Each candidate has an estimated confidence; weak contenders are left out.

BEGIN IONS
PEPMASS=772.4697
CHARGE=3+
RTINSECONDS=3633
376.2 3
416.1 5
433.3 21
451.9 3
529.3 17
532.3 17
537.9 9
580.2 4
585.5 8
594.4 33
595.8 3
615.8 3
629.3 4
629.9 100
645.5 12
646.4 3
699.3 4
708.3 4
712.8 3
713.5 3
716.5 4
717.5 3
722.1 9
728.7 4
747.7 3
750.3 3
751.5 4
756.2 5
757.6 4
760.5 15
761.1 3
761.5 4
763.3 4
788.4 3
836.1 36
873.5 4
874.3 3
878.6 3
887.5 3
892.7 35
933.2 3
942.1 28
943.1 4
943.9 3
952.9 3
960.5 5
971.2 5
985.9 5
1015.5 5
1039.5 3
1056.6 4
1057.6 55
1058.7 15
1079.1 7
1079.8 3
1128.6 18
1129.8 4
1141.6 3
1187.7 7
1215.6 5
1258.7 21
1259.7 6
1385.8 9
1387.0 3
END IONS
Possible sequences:
  [+229.1629]-K[+229.1629]EGEATLAPSLDLVGK[+229.1629]: 99%
Modified residues: a TMT 6/10/11-plex tag on the N-terminus, a TMT 6/10/11-plex tag on K1 and a TMT 6/10/11-plex tag on K16; Chemical formula: C95[13C]12H182N21[15N]3O31; Mass error: +6.7 ppm; Explained intensity: 76%; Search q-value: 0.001; Observed mass: 2314.387 Da; Specificity: one end was not made by the enzyme; Residues the ladder does not order: K1-E2, G3-E4, A5-T6
Fragment matches:
ion	m/z
y1	376.2
y2	433.3
b4++	451.9
y8++	529.3
y3	532.3
b6++	537.9
b7++	594.4
b8++	629.9
y4	645.5
y4 13C	646.4
b2	716.5
b10++	722.1
y5	760.5
b12++	836.1
y6	873.5
b13++	892.7
b14++	942.1
y7	960.5
b6-H2O	1056.6
y8	1057.6
y8 13C	1058.7
y9	1128.6
y9 13C	1129.8
b7	1187.7
b8	1258.7
b8 13C	1259.7

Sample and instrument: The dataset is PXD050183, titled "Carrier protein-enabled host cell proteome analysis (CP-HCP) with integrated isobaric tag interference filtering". Taxonomy: Escherichia coli. Conditions of this sample: strain: DH5-alpha; material: cell lysate digest; medium: LB broth. The protease used was trypsin. Fragmentation: CID; instrument: Orbitrap Fusion. Expect fragment mass errors of up to 0.5 m/z.